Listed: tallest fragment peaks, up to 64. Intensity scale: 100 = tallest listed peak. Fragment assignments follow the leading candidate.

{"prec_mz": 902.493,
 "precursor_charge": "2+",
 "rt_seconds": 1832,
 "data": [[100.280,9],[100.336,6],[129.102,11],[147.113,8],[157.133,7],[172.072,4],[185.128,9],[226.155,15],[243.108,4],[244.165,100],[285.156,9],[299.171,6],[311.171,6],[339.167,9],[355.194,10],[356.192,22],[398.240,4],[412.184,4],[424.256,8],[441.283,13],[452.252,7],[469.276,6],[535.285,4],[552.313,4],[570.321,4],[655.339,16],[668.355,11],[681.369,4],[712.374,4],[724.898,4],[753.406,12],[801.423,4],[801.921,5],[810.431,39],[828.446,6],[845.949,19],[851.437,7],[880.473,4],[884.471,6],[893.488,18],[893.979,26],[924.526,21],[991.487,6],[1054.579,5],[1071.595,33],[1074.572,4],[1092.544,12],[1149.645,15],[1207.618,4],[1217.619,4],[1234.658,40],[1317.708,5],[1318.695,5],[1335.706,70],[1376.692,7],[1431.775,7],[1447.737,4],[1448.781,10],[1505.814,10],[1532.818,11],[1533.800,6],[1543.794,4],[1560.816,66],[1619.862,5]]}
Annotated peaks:
mz,ion
244.165,y_2
1335.706,y_11
1560.816,b_14
1234.658,y_10
810.431,y_14²⁺
1071.595,y_9
893.979,precursor-NH3²⁺
356.192,b_4
924.526,y_8
845.949,y_15²⁺
893.488,precursor-H2O²⁺
655.339,y_6
226.155,y_2-H2O
1149.645,b_10
441.283,a_5
753.406,y_13²⁺
668.355,y_11²⁺
1532.818,a_14
129.102,y_1-H2O
355.194,y_3-H2O
1448.781,y_12
1505.814,y_13
185.128,b_2
339.167,b_4-NH3
285.156,int(NGL)
147.113,y_1
157.133,a_2
452.252,b_5-NH3
1431.775,b_13
469.276,b_5
299.171,b_3
1619.862,y_14
801.921,y_14-NH3²⁺
172.072,int(NG)
570.321,b_6
412.184,int(TYF)
1543.794,b_14-NH3
801.423,y_14-H2O²⁺
724.898,y_12²⁺
552.313,b_6-H2O
243.108,int(ANG)
Best match: LANGLTYFIRPNAEPK
Match probability: 99%
Elemental formula: C83H130N22O23
Calculated monoisotopic mass: 1802.9679 Da
Explained intensity: 84%
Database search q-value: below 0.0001
Source protein: Peptidase M16 domain protein (Amuc_0576, B2UPD6)
Protein positions: 19-34
Protein's organism: Akkermansia muciniphila
Residues the ladder does not order: I9-R10, P11-A13

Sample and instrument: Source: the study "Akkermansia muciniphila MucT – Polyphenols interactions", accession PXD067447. The sample under study is from Akkermansia muciniphila ATCC BAA-835. For digestion, trypsin was used. Acquisition: HCD on Orbitrap Exploris 480.